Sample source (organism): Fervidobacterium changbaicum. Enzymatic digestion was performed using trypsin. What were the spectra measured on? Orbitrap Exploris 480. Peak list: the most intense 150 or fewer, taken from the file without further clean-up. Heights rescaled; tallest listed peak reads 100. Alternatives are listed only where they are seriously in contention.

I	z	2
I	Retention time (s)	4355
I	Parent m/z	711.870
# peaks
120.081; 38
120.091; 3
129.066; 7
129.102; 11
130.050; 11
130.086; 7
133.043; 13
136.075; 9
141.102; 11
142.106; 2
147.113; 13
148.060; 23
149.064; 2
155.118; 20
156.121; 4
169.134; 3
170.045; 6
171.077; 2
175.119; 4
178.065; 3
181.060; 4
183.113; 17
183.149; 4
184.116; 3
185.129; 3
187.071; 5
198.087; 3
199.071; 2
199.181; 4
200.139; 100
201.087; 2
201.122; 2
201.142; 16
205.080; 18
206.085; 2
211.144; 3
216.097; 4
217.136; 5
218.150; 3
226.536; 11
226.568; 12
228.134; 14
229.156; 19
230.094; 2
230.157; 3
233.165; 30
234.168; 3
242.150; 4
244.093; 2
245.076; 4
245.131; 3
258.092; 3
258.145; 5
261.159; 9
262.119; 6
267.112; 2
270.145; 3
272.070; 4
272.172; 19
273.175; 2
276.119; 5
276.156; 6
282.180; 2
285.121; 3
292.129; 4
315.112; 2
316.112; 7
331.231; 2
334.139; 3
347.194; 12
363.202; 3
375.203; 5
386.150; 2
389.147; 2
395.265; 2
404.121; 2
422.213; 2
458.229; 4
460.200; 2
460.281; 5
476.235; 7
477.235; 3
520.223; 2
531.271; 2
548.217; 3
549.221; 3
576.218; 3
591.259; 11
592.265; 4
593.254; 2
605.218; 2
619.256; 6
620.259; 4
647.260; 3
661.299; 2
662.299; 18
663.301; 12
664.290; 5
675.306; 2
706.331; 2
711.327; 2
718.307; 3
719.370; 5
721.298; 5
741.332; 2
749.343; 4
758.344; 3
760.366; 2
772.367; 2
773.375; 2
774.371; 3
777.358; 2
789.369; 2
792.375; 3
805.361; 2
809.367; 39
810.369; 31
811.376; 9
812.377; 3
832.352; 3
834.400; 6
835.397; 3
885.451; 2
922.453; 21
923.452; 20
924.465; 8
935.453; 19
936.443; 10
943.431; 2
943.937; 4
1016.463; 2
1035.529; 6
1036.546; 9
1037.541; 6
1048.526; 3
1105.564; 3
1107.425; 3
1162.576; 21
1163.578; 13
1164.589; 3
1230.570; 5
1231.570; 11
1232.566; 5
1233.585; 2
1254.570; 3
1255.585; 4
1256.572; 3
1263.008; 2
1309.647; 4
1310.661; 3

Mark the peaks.
immonium F: 120.081
y1-H2O: 129.102
y1-NH3: 130.086
immonium C(cam): 133.043
y1: 147.113
y2-H2O: 200.139
y2-NH3: 201.122
y2-H2O isotope: 201.142
y2: 218.150
int(GGI): 228.134
a2: 233.165
a2 isotope: 234.168
b2: 261.159
int(FGG): 262.119
y3: 331.231
b4: 375.203
int(C[Carbamidomethyl]VE): 389.147
y4: 460.281
y6: 719.370
y7: 834.400
y7 isotope: 835.397
y8: 935.453
y9: 1048.526
y10: 1105.564
y11: 1162.576
y11 isotope: 1163.578
y11 2nd isotope: 1164.589
y12: 1309.647
y12 isotope: 1310.661

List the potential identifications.
IFGGITDC[Carbamidomethyl]VEIAK, probability 0.99

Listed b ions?
b2 and b4.

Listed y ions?
y1, y2, y3, y4, y6, y7, y8, y9, y10, y11 and y12.

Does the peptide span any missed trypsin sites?
Count: 0.